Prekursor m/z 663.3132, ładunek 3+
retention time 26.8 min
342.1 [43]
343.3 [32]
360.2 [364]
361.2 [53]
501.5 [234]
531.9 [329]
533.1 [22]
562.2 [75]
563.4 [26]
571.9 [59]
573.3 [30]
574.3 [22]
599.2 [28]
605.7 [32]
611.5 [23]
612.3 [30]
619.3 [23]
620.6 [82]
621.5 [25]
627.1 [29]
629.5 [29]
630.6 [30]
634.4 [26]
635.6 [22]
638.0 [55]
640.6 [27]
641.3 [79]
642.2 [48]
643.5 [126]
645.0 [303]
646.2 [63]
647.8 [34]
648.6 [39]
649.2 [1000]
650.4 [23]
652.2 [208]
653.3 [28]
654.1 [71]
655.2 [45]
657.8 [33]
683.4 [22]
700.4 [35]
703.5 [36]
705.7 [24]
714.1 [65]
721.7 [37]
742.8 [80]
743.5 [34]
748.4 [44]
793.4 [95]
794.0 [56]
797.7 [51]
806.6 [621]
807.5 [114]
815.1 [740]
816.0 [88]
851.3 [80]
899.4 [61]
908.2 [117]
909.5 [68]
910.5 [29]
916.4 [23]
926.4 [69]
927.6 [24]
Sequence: (+43.01)-LNSEGRPETGRGESDQGR, good
PTMs: carbamylation on the N-terminus
Calculated mass: 1986.9104 Da
Cleavages seen: 7 of 17
Order taken from the database: L1-E4, G5-R6, P7-E8, T9-R11, S14-D15, Q16-R18
Assigned peaks:
- y3, 360.2
- y3 iso1, 361.2
- y14+++, 501.5
- y10++, 531.9
- y5, 562.2
- y5 iso1, 563.4
- b11++, 620.6
- y12++, 645.0
- b12++, 649.2
- b6, 700.4
- y14-NH3++ or y14-H2O++, 742.8
- b15++, 815.1
- b8-H2O or y17-NH3++, 908.2
- b8, 926.4
- b8 iso1, 927.6

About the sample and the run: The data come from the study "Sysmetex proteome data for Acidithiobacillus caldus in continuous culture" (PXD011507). The sample was taken from Acidithiobacillus caldus. Proteins were digested with trypsin. Instrument: LTQ Orbitrap Elite; fragmentation: CID. Fragment masses are of low resolution, good to about 0.5 m/z.